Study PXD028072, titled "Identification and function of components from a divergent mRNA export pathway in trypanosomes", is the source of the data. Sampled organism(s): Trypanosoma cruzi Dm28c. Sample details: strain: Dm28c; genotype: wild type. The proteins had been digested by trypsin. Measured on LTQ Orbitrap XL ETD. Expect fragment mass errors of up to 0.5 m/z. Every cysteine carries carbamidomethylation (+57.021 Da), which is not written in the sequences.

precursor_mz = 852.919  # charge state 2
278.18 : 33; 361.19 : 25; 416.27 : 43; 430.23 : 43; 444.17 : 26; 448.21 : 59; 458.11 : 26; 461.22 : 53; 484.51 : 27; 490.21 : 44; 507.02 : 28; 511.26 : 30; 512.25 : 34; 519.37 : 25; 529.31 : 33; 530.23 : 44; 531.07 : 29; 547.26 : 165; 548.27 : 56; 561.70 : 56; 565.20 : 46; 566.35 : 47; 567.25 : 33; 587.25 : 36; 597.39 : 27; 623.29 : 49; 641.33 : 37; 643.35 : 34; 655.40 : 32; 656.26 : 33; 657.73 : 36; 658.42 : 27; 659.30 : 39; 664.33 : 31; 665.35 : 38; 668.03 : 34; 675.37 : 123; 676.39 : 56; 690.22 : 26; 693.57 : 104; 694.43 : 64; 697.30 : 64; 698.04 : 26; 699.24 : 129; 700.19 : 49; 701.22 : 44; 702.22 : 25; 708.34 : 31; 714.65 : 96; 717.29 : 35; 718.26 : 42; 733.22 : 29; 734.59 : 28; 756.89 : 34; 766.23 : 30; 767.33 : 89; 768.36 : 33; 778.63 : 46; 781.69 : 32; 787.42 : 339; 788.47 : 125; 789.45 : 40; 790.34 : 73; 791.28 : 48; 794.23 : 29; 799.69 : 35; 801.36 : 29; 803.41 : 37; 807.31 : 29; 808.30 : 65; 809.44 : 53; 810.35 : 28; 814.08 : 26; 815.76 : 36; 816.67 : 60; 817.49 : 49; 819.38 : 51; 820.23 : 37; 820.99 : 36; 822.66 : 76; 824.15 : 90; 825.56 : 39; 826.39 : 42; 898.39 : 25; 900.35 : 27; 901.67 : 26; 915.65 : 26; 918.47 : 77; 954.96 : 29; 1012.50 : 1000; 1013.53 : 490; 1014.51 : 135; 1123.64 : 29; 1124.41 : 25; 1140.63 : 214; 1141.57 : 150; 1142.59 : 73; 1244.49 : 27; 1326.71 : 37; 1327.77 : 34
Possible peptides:
1. NYTSVQPQPTQSAQR 99%
Chemical formula: C71H113N23O26
Calculated monoisotopic mass: 1703.8227 Da
Bond coverage: 7 of 14
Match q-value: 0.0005
Protein's organism: Trypanosoma cruzi
Neutral mass: 1703.823 Da
Residues the ladder does not order: N1-Y2, S4-V5, P9-Q11, S12-R15
Annotated peaks: y9 at 1012.50, y9 M+1 at 1013.53, y7 at 787.42, y10 at 1140.63, b5-H2O at 547.26, y10 M+1 at 1141.57, y7 M+1 at 788.47, b6-H2O at 675.37, y13 2+ at 714.65, b8 at 918.47, b7 at 790.34, b4-H2O at 448.21, y4 at 461.22, b7 M+1 at 791.28, b5 at 565.20, a6 at 665.35, y12 at 1326.71, y12 M+1 at 1327.77, b2 at 278.18, b8-H2O at 900.35, b3-H2O at 361.19